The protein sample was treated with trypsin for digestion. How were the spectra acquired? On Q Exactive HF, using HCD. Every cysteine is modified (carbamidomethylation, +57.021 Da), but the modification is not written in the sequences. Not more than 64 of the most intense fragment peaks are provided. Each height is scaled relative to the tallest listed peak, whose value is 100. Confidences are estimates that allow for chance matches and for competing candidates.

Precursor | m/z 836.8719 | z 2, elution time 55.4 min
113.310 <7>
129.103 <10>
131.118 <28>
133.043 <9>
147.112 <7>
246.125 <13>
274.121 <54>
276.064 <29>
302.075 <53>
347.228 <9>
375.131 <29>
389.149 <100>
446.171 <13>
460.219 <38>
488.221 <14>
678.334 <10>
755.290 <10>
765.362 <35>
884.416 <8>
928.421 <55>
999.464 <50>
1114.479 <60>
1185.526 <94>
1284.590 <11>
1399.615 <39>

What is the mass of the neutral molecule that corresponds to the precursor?
Mass (neutral) 1671.729 Da, computed as (m/z − 1.00728) × 2.

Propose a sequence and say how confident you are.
{"LCDVADAYSSDETVK": "very strong, 99%"}

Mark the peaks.
b3 at 389.149 | y11 at 1185.526 | y10 at 1114.479 | y8 at 928.421 | b2 at 274.121 | y9 at 999.464 | y13 at 1399.615 | a4 at 460.219 | y7 at 765.362 | internal CD at 276.064 | internal CDV at 375.131 | b4 at 488.221 | internal CDVA at 446.171 | a2 at 246.125 | y12 at 1284.590 | y1-H2O at 129.103 | y6 at 678.334 | y3 at 347.228 | immonium C(cam) at 133.043 | y1 at 147.112

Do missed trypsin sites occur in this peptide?
No, none.

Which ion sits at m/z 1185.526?
The peak at m/z 1185.526 comes from y11, that is, the last 11 residues (ADAYSSDETVK), charge 1+.